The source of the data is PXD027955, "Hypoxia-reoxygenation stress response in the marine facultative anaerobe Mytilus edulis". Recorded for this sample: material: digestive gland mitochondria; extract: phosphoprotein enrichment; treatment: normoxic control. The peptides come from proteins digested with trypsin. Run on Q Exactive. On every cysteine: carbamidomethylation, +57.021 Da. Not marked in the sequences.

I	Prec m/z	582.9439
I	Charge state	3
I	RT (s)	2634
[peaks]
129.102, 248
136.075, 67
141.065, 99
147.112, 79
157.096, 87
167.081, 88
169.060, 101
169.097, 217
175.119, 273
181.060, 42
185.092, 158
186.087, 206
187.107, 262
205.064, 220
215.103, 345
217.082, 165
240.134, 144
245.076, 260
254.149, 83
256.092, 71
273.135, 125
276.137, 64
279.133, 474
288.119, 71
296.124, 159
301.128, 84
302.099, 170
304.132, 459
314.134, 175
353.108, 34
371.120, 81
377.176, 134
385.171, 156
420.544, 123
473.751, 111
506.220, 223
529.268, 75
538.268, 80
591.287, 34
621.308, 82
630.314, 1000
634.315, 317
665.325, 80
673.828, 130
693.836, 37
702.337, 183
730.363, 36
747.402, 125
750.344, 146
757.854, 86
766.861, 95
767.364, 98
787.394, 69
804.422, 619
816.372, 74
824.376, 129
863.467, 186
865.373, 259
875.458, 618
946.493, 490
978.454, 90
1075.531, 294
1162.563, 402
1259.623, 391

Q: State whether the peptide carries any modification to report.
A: No, none to report.

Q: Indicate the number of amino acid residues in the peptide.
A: The peptide is 17 residues long.

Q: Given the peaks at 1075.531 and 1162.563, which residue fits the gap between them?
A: Observed 87.032, residue mass 87.032, matched to serine (S).

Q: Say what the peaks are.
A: 175.119 (y1 +R); 377.176 (y3 +SD); 506.220 (y4 +E); 634.315 (y5 +K); 747.402 (y6 +L); 804.422 (y7 +G); 875.458 (y8 +A); 946.493 (y9 +A); 473.751 (y9^2); 1075.531 (y10 +E); 538.268 (y10^2); 1162.563 (y11 +S); 1259.623 (y12 +P); 630.314 (y12^2); 673.828 (y13^2 +S); 702.337 (y14^2 +G); 766.861 (y15^2 +E); 824.376 (y16^2 +D); 215.103 (b2 +VD); 621.308 (b13^2); 787.394 (y7-17); 529.268 (y10-18^2); 757.854 (y15-18^2); 187.107 (a2); 157.096 (internal SP-28); 167.081 (internal SP-18); 185.092 (internal SP); 217.082 (internal SE); 245.076 (internal DE); 288.119 (internal SEA); 296.124 (internal PSE-18); 302.099 (internal DEG); 314.134 (internal PSE); 385.171 (internal PSEA); 767.364 (y15^2 13C)

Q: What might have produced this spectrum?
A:
  VDEGSPSEAAGLKESDR (0.99)

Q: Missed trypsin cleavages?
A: Total missed: 1 (after K13).